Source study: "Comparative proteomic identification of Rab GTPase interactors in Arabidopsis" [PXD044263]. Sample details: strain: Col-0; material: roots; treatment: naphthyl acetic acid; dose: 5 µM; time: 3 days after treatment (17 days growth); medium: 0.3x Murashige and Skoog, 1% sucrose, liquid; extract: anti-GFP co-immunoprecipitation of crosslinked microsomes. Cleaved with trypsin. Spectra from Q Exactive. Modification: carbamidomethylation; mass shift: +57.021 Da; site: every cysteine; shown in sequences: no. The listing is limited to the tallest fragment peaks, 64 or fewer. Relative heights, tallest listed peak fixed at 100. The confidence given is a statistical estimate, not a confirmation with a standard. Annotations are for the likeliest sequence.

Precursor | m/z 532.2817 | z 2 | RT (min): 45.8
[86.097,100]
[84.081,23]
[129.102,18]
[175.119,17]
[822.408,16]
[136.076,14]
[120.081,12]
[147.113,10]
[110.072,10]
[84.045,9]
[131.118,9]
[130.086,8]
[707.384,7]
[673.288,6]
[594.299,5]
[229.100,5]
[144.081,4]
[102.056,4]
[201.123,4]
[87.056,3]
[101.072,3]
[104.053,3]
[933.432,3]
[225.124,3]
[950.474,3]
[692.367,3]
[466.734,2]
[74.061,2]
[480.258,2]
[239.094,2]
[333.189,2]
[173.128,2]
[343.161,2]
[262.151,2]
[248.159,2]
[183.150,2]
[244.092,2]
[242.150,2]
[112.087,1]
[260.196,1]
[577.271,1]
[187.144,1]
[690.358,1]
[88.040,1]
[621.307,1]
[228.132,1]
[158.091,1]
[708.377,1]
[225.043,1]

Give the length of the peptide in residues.
Its length is 9 residues.

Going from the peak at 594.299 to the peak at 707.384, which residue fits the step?
For a gap of 113.085, the match is leucine or isoleucine (L/I), with residue mass 113.084.

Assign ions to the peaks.
y(1) at 175.12, y(2) at 262.15, y(3) at 333.19, y(4) at 480.26, y(5) at 594.30, y(6) at 707.38, y(7) at 822.41, y(8) at 950.47, b(2) at 242.15, y(1)-NH3 at 158.09, y(5)-NH3 at 577.27, y(6)-NH3 at 690.36, y(8)-H2O 2+ at 466.73, b(2)-NH3 at 225.12, int QD at 244.09, int DLN at 343.16, Q-NH3 immonium at 84.05, L/I immonium at 86.10, N immonium at 87.06, D immonium at 88.04, Q immonium at 101.07, R-NH3 immonium at 112.09, F immonium at 120.08

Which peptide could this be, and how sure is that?
IQDLNFASR
Probability correct: 0.99

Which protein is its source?
(thale cress) hypothetical protein (AT9943_LOCUS3534, A0A7G2E3E2), residues 103 to 111 (shared; other genes: 1).

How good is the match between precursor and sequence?
Using the theoretical m/z of 532.2802, one obtains an error of +2.9 ppm.

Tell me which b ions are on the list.
b2.